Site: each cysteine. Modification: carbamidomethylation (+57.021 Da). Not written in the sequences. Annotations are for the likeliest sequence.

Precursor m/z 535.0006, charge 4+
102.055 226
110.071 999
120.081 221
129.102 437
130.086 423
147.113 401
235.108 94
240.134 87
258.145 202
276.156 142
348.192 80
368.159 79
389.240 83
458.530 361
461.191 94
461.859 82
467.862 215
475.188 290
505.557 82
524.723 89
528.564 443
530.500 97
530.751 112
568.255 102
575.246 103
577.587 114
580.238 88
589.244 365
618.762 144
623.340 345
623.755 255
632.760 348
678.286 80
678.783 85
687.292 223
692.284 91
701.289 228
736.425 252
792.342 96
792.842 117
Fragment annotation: 147.113 is y1, 276.156 is y2, 389.240 is y3, 623.340 is y5, 736.425 is y6, 701.289 is b13^2, 129.102 is y1-H2O, 130.086 is y1-NH3, 258.145 is y2-H2O, 692.284 is b13-H2O^2, 792.342 is b15-H2O^2, 792.842 is b15-NH3^2, 530.500 is p-H2O^4, 530.751 is p-NH3^4, 235.108 is internal SF, 348.192 is internal LSF, 102.055 is Imm-E, 110.071 is Imm-H, 120.081 is Imm-F
Interpretation: QQLGPNSGEVESHLSFLEK, carrying a calcium ion in place of two protons (+37.947 Da) at an undetermined site
Chance of being right: 40%
Observed mass: 2135.973 Da

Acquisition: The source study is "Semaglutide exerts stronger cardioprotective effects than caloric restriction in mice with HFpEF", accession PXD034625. The sample under study is from Mus musculus. Experimental condition: material: blood plasma. Digestion protease: trypsin. Precursors were fragmented using HCD.